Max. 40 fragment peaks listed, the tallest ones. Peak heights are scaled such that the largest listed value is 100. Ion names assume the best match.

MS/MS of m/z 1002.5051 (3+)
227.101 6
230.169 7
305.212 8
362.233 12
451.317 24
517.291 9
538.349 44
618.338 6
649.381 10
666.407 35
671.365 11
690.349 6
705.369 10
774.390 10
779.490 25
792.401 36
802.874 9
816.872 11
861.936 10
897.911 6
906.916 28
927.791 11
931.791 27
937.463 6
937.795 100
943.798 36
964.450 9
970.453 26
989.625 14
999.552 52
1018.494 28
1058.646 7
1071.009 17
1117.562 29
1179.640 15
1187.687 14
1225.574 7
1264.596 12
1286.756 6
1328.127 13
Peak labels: 451.317 = y1 +K(+304.21); 538.349 = y2 +S; 666.407 = y3 +Q; 779.490 = y4 +L; 989.625 = y6 +PL; 517.291 = b2 +(+304.21)-PD; 618.338 = b3 +T; 705.369 = b4 +S; 792.401 = b5 +S; 1018.494 = b7 +PE; 1117.562 = b8 +V; 1264.596 = b9 +M(+15.99); 649.381 = y3-NH3; 1058.646 = y7-H3PO4; 1187.687 = y8-H3PO4; 1286.756 = y9-H3PO4; 774.390 = b5-H2O; 227.101 = int(PE); 305.212 = tag ion
Suggested sequence: (+304.21)-PDTSSPEVM(+15.99)QTQVES(+79.97)PLLQSK(+304.21) (99%)
Modifications: a TMTpro tag on the N-terminus, oxidation on M9, phosphorylation on S15 and a TMTpro tag on K21; Theoretical neutral mass: 3004.4961 Da; Share of listed intensity explained: 44%; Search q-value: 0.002

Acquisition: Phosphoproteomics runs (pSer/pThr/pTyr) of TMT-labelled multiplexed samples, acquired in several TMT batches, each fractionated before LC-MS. Experimental condition: fraction: 5. Proteins were digested with trypsin. Fragmentation type: HCD.